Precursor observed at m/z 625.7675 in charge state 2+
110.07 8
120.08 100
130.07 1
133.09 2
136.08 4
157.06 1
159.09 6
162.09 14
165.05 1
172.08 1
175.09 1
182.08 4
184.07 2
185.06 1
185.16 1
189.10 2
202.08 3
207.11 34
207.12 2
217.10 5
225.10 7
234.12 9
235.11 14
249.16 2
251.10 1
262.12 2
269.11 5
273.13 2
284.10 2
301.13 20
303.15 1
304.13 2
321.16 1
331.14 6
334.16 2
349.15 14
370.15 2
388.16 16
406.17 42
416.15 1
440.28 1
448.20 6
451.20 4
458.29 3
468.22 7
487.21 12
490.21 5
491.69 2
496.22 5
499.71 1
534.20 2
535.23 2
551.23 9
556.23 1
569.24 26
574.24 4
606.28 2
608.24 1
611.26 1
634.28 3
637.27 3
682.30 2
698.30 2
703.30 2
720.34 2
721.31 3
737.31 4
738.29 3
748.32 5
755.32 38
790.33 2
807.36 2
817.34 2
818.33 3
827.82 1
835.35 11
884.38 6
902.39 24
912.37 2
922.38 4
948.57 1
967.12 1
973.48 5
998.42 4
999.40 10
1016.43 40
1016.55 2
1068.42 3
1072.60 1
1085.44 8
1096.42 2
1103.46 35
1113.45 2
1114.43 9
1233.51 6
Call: FSNFWYHSY
Posterior probability: 99%
Modifications: none
Chemical formula: C63H71N13O15
Calculated monoisotopic mass: 1249.5193 Da
Intensity explained: 80%
Bonds covered: 8 of 8
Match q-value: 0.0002
Protein match: Very long chain fatty acid elongase 1 (ELOVL1, Q9BW60)
Protein positions: 247-255
Protein's organism: Homo sapiens
Observed mass: 1249.520 Da
Assignments:
120.08 → imm. F
406.17 → y3
1016.43 → y7
755.32 → y5
1103.46 → y8
207.11 → a2
569.24 → y4
902.39 → y6
301.13 → int(YH)
388.16 → y3-H2O
235.11 → b2
349.15 → b3
487.21 → int(WYH)
999.40 → y7-NH3
234.12 → int(NF-CO)
551.23 → y4-H2O
110.07 → imm. H
1085.44 → y8-H2O
468.22 → a4
225.10 → int(HS)
884.38 → y6-H2O
159.09 → imm. W
448.20 → int(NFW)
331.14 → b3-H2O
269.11 → y2
217.10 → b2-H2O
496.22 → b4
574.24 → int(WYHS)
737.31 → y5-H2O
136.08 → imm. Y
182.08 → y1
998.42 → y7-H2O
202.08 → int(SN)
634.28 → int(FWYH)
184.07 → int(SN-H2O)
273.13 → int(YH-CO)
535.23 → b8++
334.16 → int(FW)
682.30 → b5
262.12 → int(NF)
321.16 → a3
611.26 → int(NFWY)
499.71 → y7-H2O++
251.10 → y2-H2O

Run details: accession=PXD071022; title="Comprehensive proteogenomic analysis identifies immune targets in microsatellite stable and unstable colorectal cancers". Biological source: Homo sapiens. Sample details: material: primary tumor tissue (colon); clinical group: colorectal adenocarcinoma; extract: HLA class I peptides (W6/32 immunoprecipitation). Which protease was used? None; the peptides were measured undigested. The spectra were recorded on Orbitrap Ascend.